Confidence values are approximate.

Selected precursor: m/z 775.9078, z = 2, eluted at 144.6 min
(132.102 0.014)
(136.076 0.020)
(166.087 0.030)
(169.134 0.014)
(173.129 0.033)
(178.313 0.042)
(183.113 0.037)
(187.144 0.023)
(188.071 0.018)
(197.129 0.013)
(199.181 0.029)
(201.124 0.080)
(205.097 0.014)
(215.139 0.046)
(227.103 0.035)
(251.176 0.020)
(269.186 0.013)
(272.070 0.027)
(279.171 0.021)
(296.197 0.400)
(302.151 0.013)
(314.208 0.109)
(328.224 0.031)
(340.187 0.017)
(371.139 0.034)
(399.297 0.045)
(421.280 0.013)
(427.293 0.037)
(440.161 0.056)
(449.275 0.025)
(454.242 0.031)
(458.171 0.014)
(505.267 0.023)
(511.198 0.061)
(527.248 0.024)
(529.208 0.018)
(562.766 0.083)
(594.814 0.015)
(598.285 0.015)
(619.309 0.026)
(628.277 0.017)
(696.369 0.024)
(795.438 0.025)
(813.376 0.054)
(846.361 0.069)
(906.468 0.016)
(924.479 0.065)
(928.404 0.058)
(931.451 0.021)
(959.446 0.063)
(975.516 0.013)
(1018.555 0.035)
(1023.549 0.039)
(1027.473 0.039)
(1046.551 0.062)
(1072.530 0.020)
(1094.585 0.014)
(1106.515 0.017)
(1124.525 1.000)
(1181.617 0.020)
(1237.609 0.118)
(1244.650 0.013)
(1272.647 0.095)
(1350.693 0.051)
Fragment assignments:
166.087  y1
279.171  y2
527.248  y4
598.285  y5
813.376  y7
928.404  y8
1027.473  y9
1124.525  y10
1237.609  y11
1350.693  y12
201.124  b2
314.208  b3
427.293  b4
1272.647  b12
1106.515  y10-H2O
183.113  b2-H2O
296.197  b3-H2O
173.129  a2
399.297  a4
1244.650  a12
169.134  internal PV-CO
187.144  internal TI-CO
197.129  internal PV
215.139  internal TI
328.224  internal TIL
ID: VTILPVDSQAPEIF with a sodium ion in place of a proton (+21.982 Da) (unlocalised), probability 90%
Taxon: Homo sapiens

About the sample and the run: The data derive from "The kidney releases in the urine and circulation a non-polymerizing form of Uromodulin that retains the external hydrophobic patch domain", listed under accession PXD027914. Biological source: Homo sapiens. Sample details: method: Orbitrap Fusion Lumos, chymotrypsin digest, EThcD. The digestion used chymotrypsin. Spectra were acquired by HCD fragmentation.